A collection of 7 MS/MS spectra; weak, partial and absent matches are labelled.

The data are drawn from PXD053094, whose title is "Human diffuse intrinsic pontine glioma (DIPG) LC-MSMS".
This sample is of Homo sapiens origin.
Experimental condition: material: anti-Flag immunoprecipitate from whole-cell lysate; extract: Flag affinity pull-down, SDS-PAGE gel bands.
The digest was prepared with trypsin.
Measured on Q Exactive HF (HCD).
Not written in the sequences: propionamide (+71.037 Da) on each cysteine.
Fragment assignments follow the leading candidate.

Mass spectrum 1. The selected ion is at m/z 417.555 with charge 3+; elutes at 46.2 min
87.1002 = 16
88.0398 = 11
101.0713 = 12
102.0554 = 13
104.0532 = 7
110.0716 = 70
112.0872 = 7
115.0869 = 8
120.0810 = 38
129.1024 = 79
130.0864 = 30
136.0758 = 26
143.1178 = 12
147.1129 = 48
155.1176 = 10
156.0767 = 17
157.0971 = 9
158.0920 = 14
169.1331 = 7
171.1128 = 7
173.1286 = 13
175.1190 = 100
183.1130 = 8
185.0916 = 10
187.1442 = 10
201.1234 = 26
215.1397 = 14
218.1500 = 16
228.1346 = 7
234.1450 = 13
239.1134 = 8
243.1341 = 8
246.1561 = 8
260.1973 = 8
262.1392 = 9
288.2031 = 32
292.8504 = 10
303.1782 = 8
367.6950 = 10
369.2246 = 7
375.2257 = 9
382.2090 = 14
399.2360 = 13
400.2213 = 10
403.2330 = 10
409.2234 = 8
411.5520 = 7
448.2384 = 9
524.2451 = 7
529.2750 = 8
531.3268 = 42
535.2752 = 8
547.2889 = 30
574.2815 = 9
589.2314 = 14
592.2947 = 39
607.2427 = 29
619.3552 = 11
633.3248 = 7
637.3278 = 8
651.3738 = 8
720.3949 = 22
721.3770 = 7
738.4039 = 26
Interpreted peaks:
147.11	y1+
531.33	y4+
239.11	b2+
607.24	b6+
129.10	y1-H2O+
130.09	y1-NH3+
400.22	y7-NH3++
448.24	y8-H2O++
589.23	b6-H2O+
411.55	precursor-H2O+++
88.04	imm. D
110.07	imm. H
112.09	imm. R-NH3
Best hit: HTVD[Dehydrated]DGLDIRK (20%) / HTVDD[Dehydrated]GLDIRK (15%) / something else (65%)

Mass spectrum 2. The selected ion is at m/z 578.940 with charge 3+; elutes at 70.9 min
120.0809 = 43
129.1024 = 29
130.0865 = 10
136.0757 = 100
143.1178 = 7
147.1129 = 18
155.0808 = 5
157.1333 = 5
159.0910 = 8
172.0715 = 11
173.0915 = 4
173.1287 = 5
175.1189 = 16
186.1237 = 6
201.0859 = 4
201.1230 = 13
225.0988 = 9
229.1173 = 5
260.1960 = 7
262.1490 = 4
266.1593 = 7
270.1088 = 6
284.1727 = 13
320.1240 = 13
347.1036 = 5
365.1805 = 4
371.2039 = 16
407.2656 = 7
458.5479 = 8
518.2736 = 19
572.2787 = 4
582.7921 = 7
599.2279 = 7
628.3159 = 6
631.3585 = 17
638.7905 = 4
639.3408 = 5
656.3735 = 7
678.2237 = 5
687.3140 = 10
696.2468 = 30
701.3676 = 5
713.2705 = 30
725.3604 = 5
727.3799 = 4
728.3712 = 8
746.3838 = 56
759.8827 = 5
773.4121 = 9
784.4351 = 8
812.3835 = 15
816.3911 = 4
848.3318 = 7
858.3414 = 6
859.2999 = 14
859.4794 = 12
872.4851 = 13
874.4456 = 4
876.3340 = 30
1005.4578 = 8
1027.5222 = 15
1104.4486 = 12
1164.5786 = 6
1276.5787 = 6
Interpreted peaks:
147.11	y1+
284.17	y2+
371.20	y3+
518.27	y4+
631.36	y5+
746.38	y6+
859.48	y7+
599.23	b5+
713.27	b6+
876.33	b7+
1104.45	b9+
129.10	y1-H2O+
130.09	y1-NH3+
266.16	y2-H2O+
728.37	y6-H2O+
365.18	y6-NH3++
696.25	b6-NH3+
858.34	b7-H2O+
859.30	b7-NH3+
201.12	internal-LD-CO
225.10	internal-SH
229.12	internal-LD
120.08	imm. F
136.08	imm. Y
Best hit: KD[Dehydrated]DEENYLDLFSHK (30%) / KDD[Dehydrated]EENYLDLFSHK (30%) / KDDE[Dehydrated]ENYLDLFSHK (10%) / KDDEE[Dehydrated]NYLDLFSHK (10%)

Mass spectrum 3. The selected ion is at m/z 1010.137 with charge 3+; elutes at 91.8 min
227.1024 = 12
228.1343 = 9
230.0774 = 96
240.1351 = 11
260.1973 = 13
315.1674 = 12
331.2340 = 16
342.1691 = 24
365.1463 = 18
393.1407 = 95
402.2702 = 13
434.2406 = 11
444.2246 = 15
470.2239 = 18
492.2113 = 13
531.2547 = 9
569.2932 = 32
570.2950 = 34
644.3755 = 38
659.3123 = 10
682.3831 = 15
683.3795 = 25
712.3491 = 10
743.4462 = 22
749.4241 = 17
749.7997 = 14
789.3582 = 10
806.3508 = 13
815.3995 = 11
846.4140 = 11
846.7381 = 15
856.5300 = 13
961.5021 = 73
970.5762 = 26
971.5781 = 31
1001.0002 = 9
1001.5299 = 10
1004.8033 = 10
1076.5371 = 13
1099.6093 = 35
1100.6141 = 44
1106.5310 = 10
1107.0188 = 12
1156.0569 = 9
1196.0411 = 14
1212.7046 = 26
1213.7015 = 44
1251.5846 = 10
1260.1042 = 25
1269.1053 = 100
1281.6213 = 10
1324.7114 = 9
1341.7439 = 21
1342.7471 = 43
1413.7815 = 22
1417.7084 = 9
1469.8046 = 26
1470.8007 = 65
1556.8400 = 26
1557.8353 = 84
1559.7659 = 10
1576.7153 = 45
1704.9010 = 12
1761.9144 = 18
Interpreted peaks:
260.20	y2+
749.42	y6+
961.50	y8+
1076.54	y9+
1106.53	y19++
1156.06	y20++
1269.11	y22++
230.08	b2+
393.14	b3+
492.21	b4+
1260.10	y22-H2O++
365.15	a3+
Best hit: DNYVPEVSALDQEIIEVDPDTKEMLK + a calcium ion in place of two protons (+37.947 Da) (site open) (40%) / something else (60%)

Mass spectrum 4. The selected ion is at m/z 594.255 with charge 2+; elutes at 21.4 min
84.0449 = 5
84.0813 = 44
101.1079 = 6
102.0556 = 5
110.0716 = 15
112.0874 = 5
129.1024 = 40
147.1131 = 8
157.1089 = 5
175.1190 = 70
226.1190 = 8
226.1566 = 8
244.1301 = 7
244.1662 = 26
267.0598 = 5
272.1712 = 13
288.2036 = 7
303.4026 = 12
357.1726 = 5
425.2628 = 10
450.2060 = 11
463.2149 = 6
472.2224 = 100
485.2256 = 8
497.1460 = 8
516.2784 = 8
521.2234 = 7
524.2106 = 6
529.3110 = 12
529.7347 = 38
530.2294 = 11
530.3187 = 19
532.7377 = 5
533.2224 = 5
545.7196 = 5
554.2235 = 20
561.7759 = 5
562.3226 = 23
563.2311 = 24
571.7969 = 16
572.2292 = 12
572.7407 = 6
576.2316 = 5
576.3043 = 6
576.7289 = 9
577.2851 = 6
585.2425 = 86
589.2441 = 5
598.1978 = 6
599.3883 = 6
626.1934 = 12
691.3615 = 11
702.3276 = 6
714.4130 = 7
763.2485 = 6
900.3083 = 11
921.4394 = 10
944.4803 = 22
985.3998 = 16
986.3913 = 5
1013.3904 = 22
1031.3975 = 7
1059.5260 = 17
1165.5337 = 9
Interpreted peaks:
175.12	y1+
288.20	y2+
425.26	y3+
562.32	y4+
691.36	y5+
921.44	y7+
267.06	b2+
497.15	b4+
626.19	b5+
763.25	b6+
900.31	b7+
1013.39	b8+
157.11	y1-H2O+
598.20	a5+
985.40	a8+
585.24	precursor-H2O++
84.04	imm. E-H2O
102.06	imm. E
110.07	imm. H
112.09	imm. R-NH3
Best hit: EDTEEHHLR plus a sodium ion in place of a proton (+21.982 Da), site not determined (90%)

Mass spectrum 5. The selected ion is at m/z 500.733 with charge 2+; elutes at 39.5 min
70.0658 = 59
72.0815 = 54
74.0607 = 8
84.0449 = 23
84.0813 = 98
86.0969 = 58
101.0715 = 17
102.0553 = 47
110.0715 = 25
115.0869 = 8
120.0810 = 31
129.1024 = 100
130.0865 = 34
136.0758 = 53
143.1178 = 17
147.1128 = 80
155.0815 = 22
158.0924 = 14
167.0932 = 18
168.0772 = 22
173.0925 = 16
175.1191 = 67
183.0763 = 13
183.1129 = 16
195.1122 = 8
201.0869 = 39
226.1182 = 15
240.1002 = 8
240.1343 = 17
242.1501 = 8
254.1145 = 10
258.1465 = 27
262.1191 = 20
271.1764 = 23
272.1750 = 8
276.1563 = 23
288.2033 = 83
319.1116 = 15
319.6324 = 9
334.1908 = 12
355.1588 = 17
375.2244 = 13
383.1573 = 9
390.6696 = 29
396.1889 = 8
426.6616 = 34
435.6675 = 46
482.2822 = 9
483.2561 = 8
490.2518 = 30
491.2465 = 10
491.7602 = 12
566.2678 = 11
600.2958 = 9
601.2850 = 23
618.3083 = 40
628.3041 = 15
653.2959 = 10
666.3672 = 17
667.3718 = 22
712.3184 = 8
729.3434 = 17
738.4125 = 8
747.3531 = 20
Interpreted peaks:
147.11	y1+
276.16	y2+
375.22	y3+
490.25	y4+
618.31	y5+
747.35	y6+
183.08	b2+
254.11	b3+
383.16	b4+
129.10	y1-H2O+
130.09	y1-NH3+
258.15	y2-H2O+
600.30	y5-H2O+
601.29	y5-NH3+
729.34	y6-H2O+
84.04	a1+
155.08	a2+
226.12	a3+
355.16	a4+
72.08	imm. V
84.08	imm. K-NH3
101.07	imm. Q
102.06	imm. E
Best hit: [Glu->pyro-Glu]-EAAEQDVEK (65%) / something else (35%)

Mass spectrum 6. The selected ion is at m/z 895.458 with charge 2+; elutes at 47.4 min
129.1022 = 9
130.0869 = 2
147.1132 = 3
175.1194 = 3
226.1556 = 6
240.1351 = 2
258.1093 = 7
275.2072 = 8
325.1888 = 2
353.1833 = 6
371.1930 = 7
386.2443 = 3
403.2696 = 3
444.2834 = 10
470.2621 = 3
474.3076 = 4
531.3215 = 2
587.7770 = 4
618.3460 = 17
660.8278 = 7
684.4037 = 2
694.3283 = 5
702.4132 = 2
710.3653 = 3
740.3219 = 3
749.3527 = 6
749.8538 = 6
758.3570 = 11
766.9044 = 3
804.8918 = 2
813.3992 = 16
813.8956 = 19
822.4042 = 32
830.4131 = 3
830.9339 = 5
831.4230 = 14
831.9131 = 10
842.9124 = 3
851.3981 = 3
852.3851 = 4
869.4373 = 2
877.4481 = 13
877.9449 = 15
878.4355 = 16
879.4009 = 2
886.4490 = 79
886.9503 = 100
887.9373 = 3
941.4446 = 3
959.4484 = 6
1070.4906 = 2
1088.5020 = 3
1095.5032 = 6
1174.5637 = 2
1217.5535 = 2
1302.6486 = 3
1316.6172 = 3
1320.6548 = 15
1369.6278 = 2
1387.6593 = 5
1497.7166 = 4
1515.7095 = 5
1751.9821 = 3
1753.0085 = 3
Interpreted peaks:
147.11	y1+
275.21	y2+
403.27	y3+
474.31	y4+
702.41	y6+
1095.50	y9+
1320.65	y11+
660.83	y11++
710.37	y12++
766.90	y13++
830.93	y14++
258.11	b2+
371.19	b3+
470.26	b4+
959.45	b8+
1088.50	b9+
1217.55	b10+
1316.62	b11+
1387.66	b12+
694.33	b12++
1515.71	b13+
758.36	b13++
822.40	b14++
129.10	y1-H2O+
130.09	y1-NH3+
386.24	y3-NH3+
684.40	y6-H2O+
1302.65	y11-H2O+
353.18	b3-H2O+
941.44	b8-H2O+
1070.49	b9-H2O+
1369.63	b12-H2O+
1497.72	b13-H2O+
749.35	b13-H2O++
749.85	b13-NH3++
813.40	b14-H2O++
813.90	b14-NH3++
886.45	precursor-H2O++
886.95	precursor-NH3++
226.16	internal-PK
Best hit: EQIVPKPEEEVAQKK with a calcium ion in place of two protons (+37.947 Da); the site is not settled (90%)

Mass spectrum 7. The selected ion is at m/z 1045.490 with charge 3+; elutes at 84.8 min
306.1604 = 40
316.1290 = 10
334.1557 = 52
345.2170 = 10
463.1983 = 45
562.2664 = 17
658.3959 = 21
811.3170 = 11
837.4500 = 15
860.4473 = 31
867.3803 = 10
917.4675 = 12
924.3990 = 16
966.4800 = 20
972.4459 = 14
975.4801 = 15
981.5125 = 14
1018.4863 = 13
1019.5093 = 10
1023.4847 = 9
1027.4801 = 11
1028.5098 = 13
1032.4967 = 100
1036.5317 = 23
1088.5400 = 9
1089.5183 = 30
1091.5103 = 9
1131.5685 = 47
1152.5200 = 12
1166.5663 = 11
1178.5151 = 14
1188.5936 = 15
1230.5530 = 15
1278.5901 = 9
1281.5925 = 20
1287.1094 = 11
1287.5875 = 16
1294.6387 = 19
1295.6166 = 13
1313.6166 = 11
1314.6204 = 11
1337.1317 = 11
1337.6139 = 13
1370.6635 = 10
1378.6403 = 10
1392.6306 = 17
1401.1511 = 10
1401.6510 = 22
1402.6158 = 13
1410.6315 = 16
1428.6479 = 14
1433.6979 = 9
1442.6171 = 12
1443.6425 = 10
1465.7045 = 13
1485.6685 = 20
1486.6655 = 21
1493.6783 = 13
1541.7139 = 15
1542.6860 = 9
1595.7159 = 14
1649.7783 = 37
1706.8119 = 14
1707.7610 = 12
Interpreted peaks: no ion series assigned
Best hit: no confident match